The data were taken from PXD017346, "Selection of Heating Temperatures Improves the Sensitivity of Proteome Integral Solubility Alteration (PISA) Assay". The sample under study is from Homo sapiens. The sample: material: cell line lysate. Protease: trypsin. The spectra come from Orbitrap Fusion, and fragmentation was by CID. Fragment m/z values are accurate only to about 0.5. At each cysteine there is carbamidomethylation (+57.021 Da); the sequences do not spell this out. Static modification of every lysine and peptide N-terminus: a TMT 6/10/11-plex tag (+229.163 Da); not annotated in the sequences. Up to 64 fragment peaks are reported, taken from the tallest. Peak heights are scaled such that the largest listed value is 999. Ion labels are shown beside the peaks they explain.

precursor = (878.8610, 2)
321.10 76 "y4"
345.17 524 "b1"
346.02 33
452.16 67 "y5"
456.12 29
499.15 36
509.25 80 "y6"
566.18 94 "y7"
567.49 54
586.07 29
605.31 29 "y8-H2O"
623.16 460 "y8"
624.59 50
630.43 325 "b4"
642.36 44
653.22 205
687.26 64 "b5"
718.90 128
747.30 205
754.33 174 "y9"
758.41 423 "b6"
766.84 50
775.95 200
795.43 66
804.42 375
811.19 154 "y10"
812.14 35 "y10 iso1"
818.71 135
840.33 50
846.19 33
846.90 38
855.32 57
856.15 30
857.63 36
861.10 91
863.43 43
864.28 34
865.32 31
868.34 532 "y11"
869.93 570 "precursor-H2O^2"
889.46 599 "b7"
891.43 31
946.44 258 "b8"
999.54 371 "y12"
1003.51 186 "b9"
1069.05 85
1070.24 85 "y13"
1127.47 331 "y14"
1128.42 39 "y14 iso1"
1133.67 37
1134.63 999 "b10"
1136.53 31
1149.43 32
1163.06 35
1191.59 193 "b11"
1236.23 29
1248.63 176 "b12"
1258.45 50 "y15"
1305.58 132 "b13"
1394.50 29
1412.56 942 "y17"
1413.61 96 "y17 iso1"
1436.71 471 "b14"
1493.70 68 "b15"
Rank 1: DPGMGAMGGMGGGMGGGM
ID confidence: firm, 99%
Other contenders: none in contention
Mods: only the fixed ones
Theoretical neutral mass: 1755.7074 Da
Intensity explained: 78%
Bonds covered: 14 of 17
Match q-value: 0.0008
Protein match: 60 kDa heat shock protein, mitochondrial (HSPD1, P10809)
Position in protein: 555-572
Specificity: one end was not made by the enzyme
Order not fixed by the main ion series: P2-G3, G16-M18